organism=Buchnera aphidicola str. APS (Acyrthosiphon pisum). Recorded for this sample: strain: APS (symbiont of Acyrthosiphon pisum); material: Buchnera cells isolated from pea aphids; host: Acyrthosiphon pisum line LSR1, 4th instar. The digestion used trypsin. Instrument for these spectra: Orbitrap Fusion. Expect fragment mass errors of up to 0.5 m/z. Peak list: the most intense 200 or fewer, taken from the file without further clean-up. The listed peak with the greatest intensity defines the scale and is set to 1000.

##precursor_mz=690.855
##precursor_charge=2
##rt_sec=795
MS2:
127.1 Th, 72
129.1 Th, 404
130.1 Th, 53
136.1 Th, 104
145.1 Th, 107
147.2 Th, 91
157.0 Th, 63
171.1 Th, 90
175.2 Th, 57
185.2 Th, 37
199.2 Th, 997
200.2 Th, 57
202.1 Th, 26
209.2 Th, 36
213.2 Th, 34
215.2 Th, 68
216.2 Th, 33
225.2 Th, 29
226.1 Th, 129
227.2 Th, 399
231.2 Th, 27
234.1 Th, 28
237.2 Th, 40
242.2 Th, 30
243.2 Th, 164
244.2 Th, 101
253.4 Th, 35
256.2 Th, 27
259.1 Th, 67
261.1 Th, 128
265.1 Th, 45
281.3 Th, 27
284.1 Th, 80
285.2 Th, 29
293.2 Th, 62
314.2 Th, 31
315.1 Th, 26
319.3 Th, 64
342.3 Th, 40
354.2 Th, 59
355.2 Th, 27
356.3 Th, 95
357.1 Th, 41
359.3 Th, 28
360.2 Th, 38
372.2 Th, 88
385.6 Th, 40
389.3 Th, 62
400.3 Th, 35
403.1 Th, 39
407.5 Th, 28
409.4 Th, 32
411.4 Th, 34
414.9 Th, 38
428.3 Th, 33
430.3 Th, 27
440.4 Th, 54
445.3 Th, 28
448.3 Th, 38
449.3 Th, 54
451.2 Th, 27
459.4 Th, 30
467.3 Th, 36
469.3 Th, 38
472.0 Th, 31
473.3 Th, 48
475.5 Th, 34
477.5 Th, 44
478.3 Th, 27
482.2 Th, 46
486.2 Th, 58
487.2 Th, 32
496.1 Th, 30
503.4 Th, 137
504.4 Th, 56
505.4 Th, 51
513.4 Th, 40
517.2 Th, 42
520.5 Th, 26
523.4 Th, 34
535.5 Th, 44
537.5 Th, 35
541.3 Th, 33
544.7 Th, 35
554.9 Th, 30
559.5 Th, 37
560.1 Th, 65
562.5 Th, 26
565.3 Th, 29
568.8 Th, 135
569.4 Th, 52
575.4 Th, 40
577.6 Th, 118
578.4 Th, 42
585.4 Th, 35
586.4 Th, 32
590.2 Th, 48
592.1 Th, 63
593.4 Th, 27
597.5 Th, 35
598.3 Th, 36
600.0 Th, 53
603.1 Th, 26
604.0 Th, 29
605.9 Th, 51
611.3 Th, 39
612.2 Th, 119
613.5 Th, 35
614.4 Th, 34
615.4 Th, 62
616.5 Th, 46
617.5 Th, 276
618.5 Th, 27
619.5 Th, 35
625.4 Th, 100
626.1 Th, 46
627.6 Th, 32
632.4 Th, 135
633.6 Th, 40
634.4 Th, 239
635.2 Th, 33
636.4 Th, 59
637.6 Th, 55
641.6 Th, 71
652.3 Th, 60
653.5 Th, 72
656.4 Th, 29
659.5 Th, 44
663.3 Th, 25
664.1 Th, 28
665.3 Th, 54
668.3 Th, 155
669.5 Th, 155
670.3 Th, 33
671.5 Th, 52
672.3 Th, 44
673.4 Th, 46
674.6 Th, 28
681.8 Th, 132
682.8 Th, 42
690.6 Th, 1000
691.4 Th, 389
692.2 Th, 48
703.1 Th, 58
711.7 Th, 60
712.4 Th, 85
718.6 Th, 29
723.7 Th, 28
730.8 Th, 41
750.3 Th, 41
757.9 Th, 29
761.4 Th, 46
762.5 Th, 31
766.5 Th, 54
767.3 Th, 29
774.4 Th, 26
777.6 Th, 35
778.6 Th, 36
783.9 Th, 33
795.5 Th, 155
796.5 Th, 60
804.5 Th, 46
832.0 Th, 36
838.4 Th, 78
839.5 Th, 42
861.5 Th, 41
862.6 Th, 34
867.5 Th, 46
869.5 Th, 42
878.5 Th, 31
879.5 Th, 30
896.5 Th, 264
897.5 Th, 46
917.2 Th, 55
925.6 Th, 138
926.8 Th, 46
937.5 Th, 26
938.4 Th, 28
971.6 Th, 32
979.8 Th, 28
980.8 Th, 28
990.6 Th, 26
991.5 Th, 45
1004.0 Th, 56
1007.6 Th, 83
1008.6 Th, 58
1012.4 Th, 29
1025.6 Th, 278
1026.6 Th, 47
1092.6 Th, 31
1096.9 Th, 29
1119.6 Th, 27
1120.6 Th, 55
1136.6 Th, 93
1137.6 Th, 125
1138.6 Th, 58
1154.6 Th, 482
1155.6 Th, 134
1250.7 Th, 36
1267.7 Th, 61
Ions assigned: 129.1: y1-H2O; 136.1: imm. Y; 147.2: y1; 199.2: a2; 209.2: b2-H2O; 227.2: b2; 243.2: y2-H2O; 261.1: y2; 356.3: b3; 372.2: y3-NH3; 467.3: b4-H2O; 503.4: y4; 504.4: y4 isotope; 625.4: y10-H2O++; 632.4: y5; 634.4: y10++; 681.8: prec-H2O++; 795.5: y6; 796.5: y6 isotope; 896.5: y7; 897.5: y7 isotope; 1007.6: y8-H2O; 1025.6: y8; 1026.6: y8 isotope; 1120.6: b9; 1136.6: y9-H2O; 1137.6: y9-NH3; 1138.6: y9-NH3 isotope; 1154.6: y9; 1155.6: y9 isotope; 1267.7: y10
Leading candidate: IIEETYENKNK (firm, 99%)
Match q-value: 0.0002
Protein: 2,3,4,5-tetrahydropyridine-2,6-dicarboxylate N-succinyltransferase (dapD, P57323)
Precursor neutral mass: 1379.695 Da